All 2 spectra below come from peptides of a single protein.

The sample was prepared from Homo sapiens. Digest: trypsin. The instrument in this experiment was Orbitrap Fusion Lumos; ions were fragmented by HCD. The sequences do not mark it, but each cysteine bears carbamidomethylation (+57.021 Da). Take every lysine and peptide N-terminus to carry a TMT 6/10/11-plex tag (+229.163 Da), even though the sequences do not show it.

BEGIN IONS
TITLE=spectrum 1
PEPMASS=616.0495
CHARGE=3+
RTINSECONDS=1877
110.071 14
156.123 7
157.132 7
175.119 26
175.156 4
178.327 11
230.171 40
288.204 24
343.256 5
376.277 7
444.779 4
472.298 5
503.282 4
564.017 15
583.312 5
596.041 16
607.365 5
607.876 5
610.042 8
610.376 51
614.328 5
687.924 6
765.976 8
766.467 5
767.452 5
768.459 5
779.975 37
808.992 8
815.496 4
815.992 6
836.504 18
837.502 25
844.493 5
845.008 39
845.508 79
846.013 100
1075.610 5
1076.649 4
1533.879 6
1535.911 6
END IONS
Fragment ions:
y1	175.119
intact tag	230.171
y2	288.204
b1	343.256
y5++	444.779
b2	472.298
p-H2O+++	610.042
p-NH3+++	610.376
y7++	687.924
b7++	779.975
First choice: LEKENKELR [confident]

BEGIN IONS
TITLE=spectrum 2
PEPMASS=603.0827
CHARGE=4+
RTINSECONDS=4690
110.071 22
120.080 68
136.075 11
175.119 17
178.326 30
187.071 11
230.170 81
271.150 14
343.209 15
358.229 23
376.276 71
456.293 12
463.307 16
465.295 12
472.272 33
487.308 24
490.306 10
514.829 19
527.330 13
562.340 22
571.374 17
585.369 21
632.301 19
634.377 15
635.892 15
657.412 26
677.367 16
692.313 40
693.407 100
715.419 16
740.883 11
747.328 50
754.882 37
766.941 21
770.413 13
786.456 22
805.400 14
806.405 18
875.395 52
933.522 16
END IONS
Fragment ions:
Imm-F	120.080
internal GE	187.071
intact tag	230.170
y1	376.276
b4-H2O++	456.293
b4++	465.295
y2-H2O	487.308
b5++	514.829
y3	562.340
b6++	571.374
b7++	635.892
y4	677.367
b8++	693.407
b9++	766.941
y12++	805.400
y5	806.405
First choice: NVKEVLEDFAEDGEK [confident]

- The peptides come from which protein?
  Dynamin-like GTPase OPA1, mitochondrial (OPA1, O60313).

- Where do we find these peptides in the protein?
  LEKENKELR (236-244), NVKEVLEDFAEDGEK (909-923).

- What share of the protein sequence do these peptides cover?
  24 out of 960 residues (2%).